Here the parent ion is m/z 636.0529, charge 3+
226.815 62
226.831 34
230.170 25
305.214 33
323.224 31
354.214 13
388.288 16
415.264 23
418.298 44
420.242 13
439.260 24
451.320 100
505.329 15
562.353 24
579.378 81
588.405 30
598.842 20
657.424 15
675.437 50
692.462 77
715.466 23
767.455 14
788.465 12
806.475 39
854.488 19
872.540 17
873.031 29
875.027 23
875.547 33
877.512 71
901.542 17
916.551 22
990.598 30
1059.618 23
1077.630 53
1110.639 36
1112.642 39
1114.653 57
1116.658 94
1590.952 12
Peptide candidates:
* [TMTpro]-LGLSMALSHLQK[TMTpro] [0.99]
Modified residues: a TMTpro tag on the N-terminus and a TMTpro tag on K12
Elemental formula: C73[13C]14H150N18[15N]4O22S
Mass error: +0.1 ppm
Intensity explained: 54%
Order not shown by the fragments: G2-L3
Labelled peaks:
305.214,cleaved tag
415.264,y4^2
418.298,b1
451.320,y1
562.353,y2-NH3
579.378,y2
588.405,b3
598.842,b9-H2O^2
657.424,b4-H2O
675.437,b4
692.462,y3
788.465,b5-H2O
806.475,b5
877.512,b6
916.551,y5
990.598,b7
1059.618,b8-H2O
1077.630,b8

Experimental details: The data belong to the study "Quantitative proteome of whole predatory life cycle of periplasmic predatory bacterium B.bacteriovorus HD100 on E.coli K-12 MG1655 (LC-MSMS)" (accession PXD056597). The sample under study is from Bdellovibrio bacteriovorus HD100. The sample: strain: HD100 and K-12 MG1655; material: cell pellet; genotype: wild type; medium: Ca/HEPES buffer. The proteins underwent trypsin digestion. Tandem mass spectra were obtained on Orbitrap Fusion Lumos.